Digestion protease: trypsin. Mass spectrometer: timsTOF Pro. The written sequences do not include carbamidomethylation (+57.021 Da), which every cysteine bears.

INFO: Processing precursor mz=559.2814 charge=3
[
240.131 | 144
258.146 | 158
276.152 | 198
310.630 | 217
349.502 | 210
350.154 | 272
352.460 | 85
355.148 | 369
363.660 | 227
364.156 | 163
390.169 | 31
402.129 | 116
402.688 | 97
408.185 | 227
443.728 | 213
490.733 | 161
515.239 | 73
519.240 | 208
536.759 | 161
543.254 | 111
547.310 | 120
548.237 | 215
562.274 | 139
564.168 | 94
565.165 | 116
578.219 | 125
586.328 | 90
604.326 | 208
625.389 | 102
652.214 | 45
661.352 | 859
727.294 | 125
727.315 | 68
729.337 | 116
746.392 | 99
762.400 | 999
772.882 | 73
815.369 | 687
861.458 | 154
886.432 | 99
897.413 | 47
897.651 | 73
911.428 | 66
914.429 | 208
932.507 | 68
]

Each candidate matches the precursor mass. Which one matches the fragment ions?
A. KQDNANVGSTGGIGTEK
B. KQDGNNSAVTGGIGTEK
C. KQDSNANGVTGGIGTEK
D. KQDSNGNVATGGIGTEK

B, namely KQDGNNSAVTGGIGTEK. Ion types: b and y; matched: 7 for A, 12 for B, 10 for C and 8 for D.

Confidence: 0.99
Fragment ions: {"b2-NH3": 240.131, "y2-H2O": 258.146, "y2": 276.152, "b7-H2O++": 363.660, "b7-NH3++": 364.156, "b8++": 408.185, "b11++": 536.759, "b5": 543.254, "y5": 547.310, "y6-H2O": 586.328, "y6": 604.326, "y7": 661.352, "b7-NH3": 727.294, "y8": 762.400, "b8": 815.369, "y9": 861.458, "a9": 886.432, "b9-NH3": 897.413, "b9": 914.429, "y10": 932.507}